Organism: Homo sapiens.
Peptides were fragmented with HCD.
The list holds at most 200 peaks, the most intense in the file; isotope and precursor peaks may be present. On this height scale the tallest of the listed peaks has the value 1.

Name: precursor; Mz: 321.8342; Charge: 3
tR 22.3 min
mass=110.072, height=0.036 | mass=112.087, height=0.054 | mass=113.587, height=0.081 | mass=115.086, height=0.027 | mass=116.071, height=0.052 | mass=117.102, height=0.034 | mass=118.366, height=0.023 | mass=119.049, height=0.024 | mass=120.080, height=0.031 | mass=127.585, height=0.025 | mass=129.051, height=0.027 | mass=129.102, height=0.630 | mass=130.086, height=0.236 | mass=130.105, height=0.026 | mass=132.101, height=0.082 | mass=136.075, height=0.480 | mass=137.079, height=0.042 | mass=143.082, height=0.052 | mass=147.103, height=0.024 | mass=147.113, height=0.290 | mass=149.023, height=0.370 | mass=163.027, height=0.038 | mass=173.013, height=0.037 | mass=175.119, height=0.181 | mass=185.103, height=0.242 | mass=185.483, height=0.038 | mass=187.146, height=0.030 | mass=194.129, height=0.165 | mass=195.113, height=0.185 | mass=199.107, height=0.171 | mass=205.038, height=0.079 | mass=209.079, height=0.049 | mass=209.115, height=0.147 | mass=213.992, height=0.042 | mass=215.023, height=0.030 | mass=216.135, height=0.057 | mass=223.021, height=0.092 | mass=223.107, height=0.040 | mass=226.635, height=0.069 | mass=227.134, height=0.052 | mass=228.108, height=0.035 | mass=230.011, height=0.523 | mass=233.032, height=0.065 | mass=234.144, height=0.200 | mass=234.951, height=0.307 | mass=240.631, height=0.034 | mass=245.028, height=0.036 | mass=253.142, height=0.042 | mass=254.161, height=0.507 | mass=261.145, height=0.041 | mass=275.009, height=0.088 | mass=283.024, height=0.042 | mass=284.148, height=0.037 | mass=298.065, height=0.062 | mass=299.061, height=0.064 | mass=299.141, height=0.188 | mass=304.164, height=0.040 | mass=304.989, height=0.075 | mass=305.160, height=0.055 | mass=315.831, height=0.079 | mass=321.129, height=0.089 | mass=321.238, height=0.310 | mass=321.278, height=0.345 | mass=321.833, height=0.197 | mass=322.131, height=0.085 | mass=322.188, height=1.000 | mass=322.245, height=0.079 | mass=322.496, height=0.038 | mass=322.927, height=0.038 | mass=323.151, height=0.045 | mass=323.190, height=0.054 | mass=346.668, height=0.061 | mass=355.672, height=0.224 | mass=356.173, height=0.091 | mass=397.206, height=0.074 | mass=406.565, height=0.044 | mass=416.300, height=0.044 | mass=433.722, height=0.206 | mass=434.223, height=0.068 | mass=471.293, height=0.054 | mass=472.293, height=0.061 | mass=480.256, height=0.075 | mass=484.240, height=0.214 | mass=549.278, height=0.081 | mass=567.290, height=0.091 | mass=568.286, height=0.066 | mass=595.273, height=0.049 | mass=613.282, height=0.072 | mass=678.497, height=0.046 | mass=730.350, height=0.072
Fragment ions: 147.113 y1 | 234.144 y2 | 397.206 y3 | 199.107 y3 2+ | 484.240 y4 | 613.282 y5 | 355.672 y6 2+ | 433.722 y7 2+ | 254.161 b2 | 127.585 b2 2+ | 480.256 b4 | 240.631 b4 2+ | 567.290 b5 | 284.148 b5 2+ | 730.350 b6 | 129.102 y1-H2O | 130.086 y1-NH3 | 216.135 y2-H2O | 595.273 y5-H2O | 346.668 y6-H2O 2+ | 549.278 b5-H2O | 315.831 precursor-H2O 3+ | 321.833 precursor 3+ | 112.087 imm(R-NH3) | 136.075 imm(Y) | 130.105 y1-H2O isotope | 137.079 imm(Y) isotope | 356.173 y6 2+ isotope | 434.223 y7 2+ isotope
Sequence: PRPESYSK
Estimated probability: 0.99
Modifications: none
Precursor mass error: -1.4 ppm
Protein's organism: Homo sapiens
Measured neutral mass: 962.481 Da